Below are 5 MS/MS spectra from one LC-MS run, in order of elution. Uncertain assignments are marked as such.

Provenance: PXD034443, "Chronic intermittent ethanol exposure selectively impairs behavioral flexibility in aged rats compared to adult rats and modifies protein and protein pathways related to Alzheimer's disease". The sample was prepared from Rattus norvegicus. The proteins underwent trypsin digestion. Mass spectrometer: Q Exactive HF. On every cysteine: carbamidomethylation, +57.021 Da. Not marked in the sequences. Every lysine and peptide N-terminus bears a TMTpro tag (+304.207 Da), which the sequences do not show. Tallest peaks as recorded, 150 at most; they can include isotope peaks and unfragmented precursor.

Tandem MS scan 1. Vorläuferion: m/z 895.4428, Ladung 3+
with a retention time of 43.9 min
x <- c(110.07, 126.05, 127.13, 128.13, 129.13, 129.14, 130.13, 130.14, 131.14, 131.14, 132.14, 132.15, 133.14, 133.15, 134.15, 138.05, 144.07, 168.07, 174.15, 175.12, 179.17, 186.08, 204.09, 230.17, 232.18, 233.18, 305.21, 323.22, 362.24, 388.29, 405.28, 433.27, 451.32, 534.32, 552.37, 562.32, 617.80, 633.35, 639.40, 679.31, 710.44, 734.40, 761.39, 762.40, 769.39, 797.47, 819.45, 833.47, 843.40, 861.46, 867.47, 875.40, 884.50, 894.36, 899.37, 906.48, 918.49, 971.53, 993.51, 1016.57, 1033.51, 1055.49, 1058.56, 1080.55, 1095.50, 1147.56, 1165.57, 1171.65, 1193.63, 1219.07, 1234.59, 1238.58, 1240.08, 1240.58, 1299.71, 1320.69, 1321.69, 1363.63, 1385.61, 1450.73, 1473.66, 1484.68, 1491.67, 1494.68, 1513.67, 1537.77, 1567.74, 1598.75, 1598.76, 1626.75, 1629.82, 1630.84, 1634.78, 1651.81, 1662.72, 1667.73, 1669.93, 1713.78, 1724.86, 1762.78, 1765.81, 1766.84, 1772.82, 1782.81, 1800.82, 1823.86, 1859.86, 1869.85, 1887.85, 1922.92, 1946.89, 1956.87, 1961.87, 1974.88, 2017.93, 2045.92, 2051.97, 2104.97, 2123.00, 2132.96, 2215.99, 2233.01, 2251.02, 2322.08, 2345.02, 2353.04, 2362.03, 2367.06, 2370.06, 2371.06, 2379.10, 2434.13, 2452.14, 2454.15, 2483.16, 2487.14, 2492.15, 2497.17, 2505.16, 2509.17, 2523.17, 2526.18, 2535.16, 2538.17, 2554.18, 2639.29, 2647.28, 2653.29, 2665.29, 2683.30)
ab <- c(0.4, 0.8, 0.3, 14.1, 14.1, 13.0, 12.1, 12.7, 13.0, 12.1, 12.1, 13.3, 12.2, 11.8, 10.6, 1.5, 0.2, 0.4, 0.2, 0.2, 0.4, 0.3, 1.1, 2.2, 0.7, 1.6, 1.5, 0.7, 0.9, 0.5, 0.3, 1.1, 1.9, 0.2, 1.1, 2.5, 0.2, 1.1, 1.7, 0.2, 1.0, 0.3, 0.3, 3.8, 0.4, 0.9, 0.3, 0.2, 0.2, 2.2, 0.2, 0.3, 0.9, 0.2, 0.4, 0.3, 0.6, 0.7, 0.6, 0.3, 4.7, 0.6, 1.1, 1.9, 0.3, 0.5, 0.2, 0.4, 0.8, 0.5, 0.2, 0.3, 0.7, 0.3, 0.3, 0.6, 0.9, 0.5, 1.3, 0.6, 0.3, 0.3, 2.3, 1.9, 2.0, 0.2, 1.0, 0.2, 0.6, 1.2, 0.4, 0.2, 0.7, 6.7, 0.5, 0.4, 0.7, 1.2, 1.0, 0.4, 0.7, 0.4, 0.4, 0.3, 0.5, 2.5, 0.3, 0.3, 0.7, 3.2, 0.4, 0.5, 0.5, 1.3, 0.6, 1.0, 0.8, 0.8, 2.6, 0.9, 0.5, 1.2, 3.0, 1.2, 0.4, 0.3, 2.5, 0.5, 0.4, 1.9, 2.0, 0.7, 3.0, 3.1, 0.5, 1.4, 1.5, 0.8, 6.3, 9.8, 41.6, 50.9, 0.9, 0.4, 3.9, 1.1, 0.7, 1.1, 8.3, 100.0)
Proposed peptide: GAEAEVGDNSEQLSSSSASTK with a sodium ion in place of a proton (+21.982 Da) (unlocalised) [tentative]
Observed mass: 2683.307 Da
Identified fragments: tag reporter (127.13), tag reporter (128.13), tag reporter (129.13), tag reporter (129.14), tag reporter (130.13), tag reporter (130.14), tag reporter (131.14), tag reporter (131.14), tag reporter (132.14), tag reporter (132.15), tag reporter (133.14), tag reporter (133.15), tag reporter (134.15), whole tag (305.21), b1 (362.24), a2 (405.28), b2 (433.27), y1 (451.32), a3 (534.32), y2 (552.37), b3 (562.32), b4 (633.35), y3 (639.40), y4 (710.44), a5 (734.40), b5 (762.40), y12^2+ (769.39), y5 (797.47), a6 (833.47), b6 (861.46), y6-NH3 (867.47), y14-NH3^2+ (875.40), y6 (884.50), b7 (918.49), y7 (971.53), b8 (1033.51), y8 (1058.56), b9 (1147.56), y9 (1171.65), b10 (1234.59), y10 (1299.71), b11 (1385.61), y11 (1450.73), b12 (1513.67), y12 (1537.77), a13 (1598.76), b13 (1626.75), y13-NH3 (1634.78), y13 (1651.81), b14 (1713.78), y14 (1766.84), a15 (1772.82), b15-H2O (1782.81), b15 (1800.82), y15 (1823.86), a16 (1859.86), b16-H2O (1869.85), b16 (1887.85), y16 (1922.92), a17 (1946.89), b17-H2O (1956.87), b17 (1974.88), a18 (2017.93), b18 (2045.92), y17 (2051.97), a19 (2104.97), y18 (2123.00), b19 (2132.96), b20-H2O (2215.99)

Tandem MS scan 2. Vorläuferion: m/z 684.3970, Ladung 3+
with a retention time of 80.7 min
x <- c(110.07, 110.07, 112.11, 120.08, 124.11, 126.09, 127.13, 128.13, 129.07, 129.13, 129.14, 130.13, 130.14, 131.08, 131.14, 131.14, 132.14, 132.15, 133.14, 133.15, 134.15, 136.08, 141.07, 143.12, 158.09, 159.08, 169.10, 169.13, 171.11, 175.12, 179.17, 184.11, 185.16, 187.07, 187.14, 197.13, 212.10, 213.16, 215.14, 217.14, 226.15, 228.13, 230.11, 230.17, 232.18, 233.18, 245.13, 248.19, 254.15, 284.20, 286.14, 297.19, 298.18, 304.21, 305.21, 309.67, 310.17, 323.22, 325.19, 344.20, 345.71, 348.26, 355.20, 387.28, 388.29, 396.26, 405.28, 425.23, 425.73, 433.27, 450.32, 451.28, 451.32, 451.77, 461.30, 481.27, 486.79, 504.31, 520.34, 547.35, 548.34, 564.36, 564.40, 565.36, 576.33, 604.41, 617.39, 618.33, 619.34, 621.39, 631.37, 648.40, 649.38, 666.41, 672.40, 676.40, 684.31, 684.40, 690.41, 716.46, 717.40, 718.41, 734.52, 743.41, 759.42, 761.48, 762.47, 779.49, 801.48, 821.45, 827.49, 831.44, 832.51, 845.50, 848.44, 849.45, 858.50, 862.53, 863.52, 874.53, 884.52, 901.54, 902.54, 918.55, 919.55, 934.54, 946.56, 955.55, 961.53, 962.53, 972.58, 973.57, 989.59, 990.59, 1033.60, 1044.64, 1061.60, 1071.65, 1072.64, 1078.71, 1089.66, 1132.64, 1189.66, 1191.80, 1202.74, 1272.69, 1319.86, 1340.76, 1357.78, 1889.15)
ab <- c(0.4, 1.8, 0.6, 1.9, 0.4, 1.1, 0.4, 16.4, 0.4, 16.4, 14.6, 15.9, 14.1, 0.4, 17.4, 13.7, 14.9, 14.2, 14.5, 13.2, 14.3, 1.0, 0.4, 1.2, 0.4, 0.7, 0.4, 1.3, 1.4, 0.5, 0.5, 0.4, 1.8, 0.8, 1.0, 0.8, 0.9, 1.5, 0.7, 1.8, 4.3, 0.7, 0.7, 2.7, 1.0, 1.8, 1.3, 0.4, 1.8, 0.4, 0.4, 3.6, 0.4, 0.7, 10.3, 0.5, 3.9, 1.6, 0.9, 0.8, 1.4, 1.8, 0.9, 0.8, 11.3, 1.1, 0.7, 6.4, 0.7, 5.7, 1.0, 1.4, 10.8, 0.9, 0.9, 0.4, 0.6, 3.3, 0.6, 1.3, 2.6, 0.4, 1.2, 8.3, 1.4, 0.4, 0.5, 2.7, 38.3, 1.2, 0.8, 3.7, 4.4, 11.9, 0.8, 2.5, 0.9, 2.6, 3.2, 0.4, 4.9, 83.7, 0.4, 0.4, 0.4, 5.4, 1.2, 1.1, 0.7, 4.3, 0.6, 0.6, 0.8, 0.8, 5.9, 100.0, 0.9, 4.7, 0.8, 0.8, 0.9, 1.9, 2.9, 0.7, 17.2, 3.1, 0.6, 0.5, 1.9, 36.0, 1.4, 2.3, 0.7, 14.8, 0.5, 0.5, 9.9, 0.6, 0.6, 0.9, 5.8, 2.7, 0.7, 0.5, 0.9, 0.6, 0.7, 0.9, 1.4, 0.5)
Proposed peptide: QADVMIVAGT(-18.01)LTNK [good]
Modified residues: dehydration on T10
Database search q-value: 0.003
Observed mass: 2050.169 Da
Identified fragments: tag reporter (127.13), tag reporter (128.13), internal-AG (129.07), tag reporter (129.13), tag reporter (129.14), tag reporter (130.13), tag reporter (130.14), tag reporter (131.14), tag reporter (131.14), tag reporter (132.14), tag reporter (132.15), tag reporter (133.14), tag reporter (133.15), tag reporter (134.15), internal-GT(-18.01) (141.07), internal-VA-CO (143.12), internal-AD-CO (159.08), internal-T(-18.01)L-CO (169.13), internal-VA (171.11), internal-IV-CO (185.16), internal-AD (187.07), internal-LT-CO (187.14), internal-T(-18.01)L (197.13), internal-AGT(-18.01) (212.10), internal-IV (213.16), internal-LT (215.14), internal-MI-CO (217.14), internal-VAG (228.13), internal-MI (245.13), internal-GT(-18.01)L (254.15), internal-IVA (284.20), internal-ADV (286.14), internal-T(-18.01)LT (298.18), whole tag (305.21), internal-AGT(-18.01)L (325.19), internal-VMI (344.20), internal-GT(-18.01)LT (355.20), a1 (405.28), b1 (433.27), y6-H2O^2+ (451.28), y1 (451.32), y6-NH3^2+ (451.77), y7-H2O^2+ (486.79), b2 (504.31), y2-H2O (547.35), y2-NH3 (548.34), y2 (565.36), b3 (619.34), y3-H2O (648.40), y3-NH3 (649.38), y3 (666.41), precursor^3+ (684.40), a4 (690.41), b4 (718.41), y4-H2O (761.48), y4-NH3 (762.47), y4 (779.49), a5 (821.45), b5-H2O (831.44), y5-NH3 (845.50), b5 (849.45), y5 (862.53), y6-H2O (901.54), y6 (919.55), a6 (934.54), b6 (962.53), y7-H2O (972.58), y7-NH3 (973.57), y7 (990.59), a7 (1033.60), b7 (1061.60), y8-H2O (1071.65), y8-NH3 (1072.64), y8 (1089.66), b8 (1132.64), b9 (1189.66), y9 (1202.74), b10 (1272.69)

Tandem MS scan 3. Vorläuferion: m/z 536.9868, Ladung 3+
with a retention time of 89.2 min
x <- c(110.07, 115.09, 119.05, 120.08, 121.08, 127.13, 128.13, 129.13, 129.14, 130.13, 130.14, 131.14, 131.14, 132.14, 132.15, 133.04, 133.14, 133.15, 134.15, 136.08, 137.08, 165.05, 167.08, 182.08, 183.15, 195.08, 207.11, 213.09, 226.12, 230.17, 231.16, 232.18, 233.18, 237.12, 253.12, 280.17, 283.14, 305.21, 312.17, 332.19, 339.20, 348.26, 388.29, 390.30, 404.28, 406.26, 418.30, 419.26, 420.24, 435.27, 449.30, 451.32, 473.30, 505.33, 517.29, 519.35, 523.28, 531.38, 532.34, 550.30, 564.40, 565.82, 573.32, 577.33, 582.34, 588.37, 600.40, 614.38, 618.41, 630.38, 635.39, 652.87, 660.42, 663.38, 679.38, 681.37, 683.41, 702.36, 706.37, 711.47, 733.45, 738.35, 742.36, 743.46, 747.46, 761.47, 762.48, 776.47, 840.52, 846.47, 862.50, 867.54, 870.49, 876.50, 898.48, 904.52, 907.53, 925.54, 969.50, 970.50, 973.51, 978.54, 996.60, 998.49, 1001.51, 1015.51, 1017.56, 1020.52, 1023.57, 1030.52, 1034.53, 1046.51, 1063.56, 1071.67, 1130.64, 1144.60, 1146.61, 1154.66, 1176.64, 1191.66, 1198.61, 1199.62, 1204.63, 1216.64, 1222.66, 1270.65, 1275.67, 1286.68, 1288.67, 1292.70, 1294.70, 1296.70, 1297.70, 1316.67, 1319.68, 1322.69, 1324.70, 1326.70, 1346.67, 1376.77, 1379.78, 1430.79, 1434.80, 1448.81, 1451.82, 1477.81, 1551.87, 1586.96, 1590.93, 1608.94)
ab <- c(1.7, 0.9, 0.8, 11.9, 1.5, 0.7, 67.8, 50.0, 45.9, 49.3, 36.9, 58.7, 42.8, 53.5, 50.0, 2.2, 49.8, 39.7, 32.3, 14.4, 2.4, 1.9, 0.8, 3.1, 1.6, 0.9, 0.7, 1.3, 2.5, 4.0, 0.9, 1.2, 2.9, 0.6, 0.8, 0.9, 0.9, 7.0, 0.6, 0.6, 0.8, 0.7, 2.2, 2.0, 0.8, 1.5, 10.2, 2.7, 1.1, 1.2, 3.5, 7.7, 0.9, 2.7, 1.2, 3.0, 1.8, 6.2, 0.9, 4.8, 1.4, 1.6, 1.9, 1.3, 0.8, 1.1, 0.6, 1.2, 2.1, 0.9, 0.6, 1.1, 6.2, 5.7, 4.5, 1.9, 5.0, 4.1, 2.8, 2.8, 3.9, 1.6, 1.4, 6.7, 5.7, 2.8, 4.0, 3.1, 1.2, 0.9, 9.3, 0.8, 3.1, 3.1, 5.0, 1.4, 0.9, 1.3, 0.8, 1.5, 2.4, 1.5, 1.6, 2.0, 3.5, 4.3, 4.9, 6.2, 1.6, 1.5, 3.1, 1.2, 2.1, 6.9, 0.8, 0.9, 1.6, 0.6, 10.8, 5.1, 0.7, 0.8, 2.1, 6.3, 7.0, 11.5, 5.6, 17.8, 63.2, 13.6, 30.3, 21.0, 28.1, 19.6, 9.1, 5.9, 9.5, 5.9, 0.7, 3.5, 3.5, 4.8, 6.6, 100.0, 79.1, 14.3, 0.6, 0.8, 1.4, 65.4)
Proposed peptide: LSLEEFIK and a sodium ion in place of a proton (+21.982 Da), position not fixed by the fragments [tentative]
Observed mass: 1607.939 Da
Identified fragments: immonium F (120.08), immonium F 13C (121.08), tag reporter (127.13), tag reporter (128.13), tag reporter (129.13), tag reporter (129.14), tag reporter (130.13), tag reporter (130.14), tag reporter (131.14), tag reporter (131.14), tag reporter (132.14), tag reporter (132.15), tag reporter (133.14), tag reporter (133.15), tag reporter (134.15), whole tag (305.21), a1 (390.30), b1 (418.30), y1 (451.32), b2 (505.33), y2 (564.40), b3-H2O (600.40), b3 (618.41), y3 (711.47), b4 (747.46), y4 (862.50), a5 (870.49), b5 (898.48), y7 (1191.66), precursor (1608.94)

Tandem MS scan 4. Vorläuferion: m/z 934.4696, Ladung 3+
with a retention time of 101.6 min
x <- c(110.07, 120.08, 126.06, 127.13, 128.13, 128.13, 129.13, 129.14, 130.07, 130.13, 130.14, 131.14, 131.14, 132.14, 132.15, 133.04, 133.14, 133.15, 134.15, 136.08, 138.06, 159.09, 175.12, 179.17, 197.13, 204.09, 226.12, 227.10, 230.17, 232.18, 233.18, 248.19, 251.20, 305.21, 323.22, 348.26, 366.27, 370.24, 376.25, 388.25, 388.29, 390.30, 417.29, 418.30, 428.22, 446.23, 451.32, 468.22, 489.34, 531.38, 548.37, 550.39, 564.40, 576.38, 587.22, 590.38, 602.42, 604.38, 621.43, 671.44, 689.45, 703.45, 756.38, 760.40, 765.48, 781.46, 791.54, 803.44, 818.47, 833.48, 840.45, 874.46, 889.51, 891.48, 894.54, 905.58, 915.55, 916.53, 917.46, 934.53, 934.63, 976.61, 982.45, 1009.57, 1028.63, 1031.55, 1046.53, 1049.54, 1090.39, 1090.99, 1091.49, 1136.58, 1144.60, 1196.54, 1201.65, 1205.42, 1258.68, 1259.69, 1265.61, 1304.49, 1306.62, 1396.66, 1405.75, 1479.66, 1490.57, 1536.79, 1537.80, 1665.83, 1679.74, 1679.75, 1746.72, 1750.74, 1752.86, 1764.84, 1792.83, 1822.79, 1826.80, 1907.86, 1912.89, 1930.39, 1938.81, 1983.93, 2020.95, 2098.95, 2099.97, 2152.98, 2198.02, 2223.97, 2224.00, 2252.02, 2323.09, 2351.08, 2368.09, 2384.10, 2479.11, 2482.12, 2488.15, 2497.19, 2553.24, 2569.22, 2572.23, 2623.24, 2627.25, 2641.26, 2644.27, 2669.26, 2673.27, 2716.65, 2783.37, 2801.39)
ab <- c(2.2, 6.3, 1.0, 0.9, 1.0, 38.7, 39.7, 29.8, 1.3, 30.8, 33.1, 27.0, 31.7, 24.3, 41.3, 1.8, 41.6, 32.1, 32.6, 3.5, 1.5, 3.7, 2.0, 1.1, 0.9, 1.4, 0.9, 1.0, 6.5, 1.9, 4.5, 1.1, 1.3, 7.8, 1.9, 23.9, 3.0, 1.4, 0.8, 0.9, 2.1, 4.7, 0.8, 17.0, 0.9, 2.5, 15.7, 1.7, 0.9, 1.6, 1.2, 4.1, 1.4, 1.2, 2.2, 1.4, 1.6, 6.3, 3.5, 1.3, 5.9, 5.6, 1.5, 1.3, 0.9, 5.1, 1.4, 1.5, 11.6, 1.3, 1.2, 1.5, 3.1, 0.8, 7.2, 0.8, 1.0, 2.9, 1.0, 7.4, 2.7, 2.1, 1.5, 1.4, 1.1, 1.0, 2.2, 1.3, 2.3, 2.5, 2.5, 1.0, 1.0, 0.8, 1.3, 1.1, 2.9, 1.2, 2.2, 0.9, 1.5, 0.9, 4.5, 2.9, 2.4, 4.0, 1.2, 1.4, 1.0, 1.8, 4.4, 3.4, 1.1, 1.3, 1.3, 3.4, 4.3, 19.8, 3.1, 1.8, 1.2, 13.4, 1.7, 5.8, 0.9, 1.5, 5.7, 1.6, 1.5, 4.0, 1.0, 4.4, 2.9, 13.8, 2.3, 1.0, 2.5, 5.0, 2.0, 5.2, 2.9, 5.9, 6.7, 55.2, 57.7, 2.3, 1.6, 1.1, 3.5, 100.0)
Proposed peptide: no confident match
Observed mass: 2800.387 Da

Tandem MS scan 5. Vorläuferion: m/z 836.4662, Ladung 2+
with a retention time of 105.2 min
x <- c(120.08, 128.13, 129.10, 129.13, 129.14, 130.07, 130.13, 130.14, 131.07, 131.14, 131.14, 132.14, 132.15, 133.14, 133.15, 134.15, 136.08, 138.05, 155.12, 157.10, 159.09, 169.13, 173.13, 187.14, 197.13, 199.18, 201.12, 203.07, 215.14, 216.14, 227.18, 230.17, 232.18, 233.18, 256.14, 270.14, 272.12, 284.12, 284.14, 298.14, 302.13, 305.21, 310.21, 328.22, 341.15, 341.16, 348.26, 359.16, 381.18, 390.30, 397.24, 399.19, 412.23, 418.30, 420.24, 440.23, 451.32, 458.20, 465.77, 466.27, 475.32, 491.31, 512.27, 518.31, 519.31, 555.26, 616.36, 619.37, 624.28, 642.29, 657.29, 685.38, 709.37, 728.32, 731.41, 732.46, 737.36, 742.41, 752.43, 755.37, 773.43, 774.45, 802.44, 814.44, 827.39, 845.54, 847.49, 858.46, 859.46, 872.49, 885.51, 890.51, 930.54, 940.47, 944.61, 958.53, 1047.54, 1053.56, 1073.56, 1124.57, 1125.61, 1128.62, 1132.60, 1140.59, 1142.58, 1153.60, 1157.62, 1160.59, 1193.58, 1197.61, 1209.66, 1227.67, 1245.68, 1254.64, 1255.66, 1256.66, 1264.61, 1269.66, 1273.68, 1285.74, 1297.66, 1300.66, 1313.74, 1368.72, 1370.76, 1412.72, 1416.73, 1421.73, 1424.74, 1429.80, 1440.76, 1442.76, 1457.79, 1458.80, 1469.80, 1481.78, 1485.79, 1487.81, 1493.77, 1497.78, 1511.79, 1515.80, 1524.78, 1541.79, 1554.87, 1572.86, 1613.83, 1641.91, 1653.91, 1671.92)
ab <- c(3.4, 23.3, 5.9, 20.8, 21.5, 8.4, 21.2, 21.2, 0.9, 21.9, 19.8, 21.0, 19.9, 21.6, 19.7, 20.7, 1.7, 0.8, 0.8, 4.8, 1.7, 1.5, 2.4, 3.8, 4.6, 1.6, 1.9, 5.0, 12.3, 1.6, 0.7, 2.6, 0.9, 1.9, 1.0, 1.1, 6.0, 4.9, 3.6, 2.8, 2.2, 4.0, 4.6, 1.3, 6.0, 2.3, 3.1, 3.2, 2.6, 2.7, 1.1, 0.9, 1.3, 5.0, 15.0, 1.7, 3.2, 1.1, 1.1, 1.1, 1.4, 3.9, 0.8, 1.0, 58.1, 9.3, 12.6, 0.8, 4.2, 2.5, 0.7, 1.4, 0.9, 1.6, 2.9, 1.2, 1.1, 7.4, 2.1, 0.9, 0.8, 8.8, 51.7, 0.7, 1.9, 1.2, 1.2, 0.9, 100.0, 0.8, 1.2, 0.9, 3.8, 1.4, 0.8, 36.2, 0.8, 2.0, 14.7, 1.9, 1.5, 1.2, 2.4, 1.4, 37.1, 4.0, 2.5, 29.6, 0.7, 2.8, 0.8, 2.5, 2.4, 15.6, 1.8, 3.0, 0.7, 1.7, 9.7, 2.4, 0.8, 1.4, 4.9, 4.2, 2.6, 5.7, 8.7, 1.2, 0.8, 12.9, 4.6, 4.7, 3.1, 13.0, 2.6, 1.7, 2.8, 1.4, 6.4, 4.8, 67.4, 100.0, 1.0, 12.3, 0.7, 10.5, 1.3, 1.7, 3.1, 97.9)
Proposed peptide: LGGSLIVAFEGSPV, carrying a sodium ion in place of a proton (+21.982 Da) at an undetermined site [tentative]
Observed mass: 1670.918 Da
Identified fragments: immonium F (120.08), tag reporter (128.13), tag reporter (129.13), tag reporter (129.14), tag reporter (130.13), tag reporter (130.14), tag reporter (131.14), tag reporter (131.14), tag reporter (132.14), tag reporter (132.15), tag reporter (133.14), tag reporter (133.15), tag reporter (134.15), y2-H2O (197.13), y2 (215.14), y2 13C (216.14), whole tag (305.21), a1 (390.30), b1 (418.30), b2 (475.32), b4 (619.37), y6 (657.29), y7 (728.32), b5 (732.46), y8 (827.39), b6 (845.54), y9 (940.47), b7 (944.61), y10 (1053.56), y11 (1140.59), y12 (1197.61), y13 (1254.64), a10 (1285.74), b10 (1313.74), b11 (1370.76), a12 (1429.80), b12 (1457.79), precursor (1671.92)